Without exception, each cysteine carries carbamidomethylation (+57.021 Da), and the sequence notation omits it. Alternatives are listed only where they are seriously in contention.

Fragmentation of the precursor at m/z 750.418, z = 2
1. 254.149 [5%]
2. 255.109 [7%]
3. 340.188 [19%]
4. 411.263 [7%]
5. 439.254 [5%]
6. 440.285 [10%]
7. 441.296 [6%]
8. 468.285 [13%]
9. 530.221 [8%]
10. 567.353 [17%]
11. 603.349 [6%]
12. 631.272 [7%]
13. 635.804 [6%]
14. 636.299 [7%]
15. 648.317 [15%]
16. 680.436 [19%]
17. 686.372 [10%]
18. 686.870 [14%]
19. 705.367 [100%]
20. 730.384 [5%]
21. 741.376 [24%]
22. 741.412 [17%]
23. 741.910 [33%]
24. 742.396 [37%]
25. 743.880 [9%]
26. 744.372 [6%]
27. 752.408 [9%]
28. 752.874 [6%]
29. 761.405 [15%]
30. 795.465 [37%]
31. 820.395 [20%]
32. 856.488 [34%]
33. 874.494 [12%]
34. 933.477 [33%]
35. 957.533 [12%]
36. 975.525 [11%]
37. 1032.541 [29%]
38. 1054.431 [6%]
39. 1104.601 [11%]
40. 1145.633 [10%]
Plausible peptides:
1. KPEIVLDPAFQSR - high, 99%
Calculated mass: 1498.8144 Da
Explained intensity: 61%
Precursor neutral mass: 1498.821 Da
Stretches of unproven order: P2-E3, P8-R13
Labelled peaks:
mz,ion
340.188,internal PEI
439.254,internal PEIV
440.285,a4
468.285,b4
567.353,b5
680.436,b6
686.372,y12++
686.870,y12++ 13C
705.367,y6
741.412,precursor-H2O++
741.910,precursor-NH3++
795.465,b7
820.395,y7
874.494,b8-H2O
933.477,y8
1032.541,y9
1145.633,y10

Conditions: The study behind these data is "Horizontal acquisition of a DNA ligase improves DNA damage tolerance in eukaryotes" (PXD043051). The specimen is from Adineta vaga. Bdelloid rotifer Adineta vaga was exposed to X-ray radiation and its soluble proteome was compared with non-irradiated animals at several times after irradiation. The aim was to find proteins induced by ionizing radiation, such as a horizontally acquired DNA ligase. Sample conditions: material: whole animal soluble protein extract. Protease for the digest: trypsin. Measurements were performed with timsTOF Pro as the instrument.